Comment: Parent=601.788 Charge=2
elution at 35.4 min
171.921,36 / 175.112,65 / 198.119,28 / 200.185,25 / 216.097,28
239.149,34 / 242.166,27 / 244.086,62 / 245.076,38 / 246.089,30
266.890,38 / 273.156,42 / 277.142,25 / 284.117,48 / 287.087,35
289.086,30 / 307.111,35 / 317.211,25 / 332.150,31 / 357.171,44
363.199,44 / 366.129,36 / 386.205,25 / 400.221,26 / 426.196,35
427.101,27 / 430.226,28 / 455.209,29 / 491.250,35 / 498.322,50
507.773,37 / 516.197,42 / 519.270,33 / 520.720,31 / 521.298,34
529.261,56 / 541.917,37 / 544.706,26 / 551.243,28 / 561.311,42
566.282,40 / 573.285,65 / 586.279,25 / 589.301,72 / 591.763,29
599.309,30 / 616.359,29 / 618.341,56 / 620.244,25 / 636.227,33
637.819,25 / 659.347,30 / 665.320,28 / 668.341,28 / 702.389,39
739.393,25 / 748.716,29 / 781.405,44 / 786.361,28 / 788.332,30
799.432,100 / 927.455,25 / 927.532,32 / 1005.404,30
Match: SGNYYVIN[Deamidated]GSK
Confidence in the match: 50%
Other candidates: n/a
Annotation:
273.156  y(3)-H2O
519.270  y(5)
618.341  y(6)
781.405  y(7)
927.455  y(8)-NH3

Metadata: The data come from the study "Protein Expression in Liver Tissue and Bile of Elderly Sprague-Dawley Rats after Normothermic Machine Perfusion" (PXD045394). Biological source: Rattus norvegicus. Liver tissue homogenized and lyophilized; bile after 6 h perfusion; FASP digestion and desalting; nanoHPLC (UltiMate 3000) coupled to ESI-QTOF Impact II; ProteinScape label-free quantification, emPAI for bile. The sample: strain: Sprague-Dawley; material: liver tissue. The protease used was trypsin. Recorded on impact II.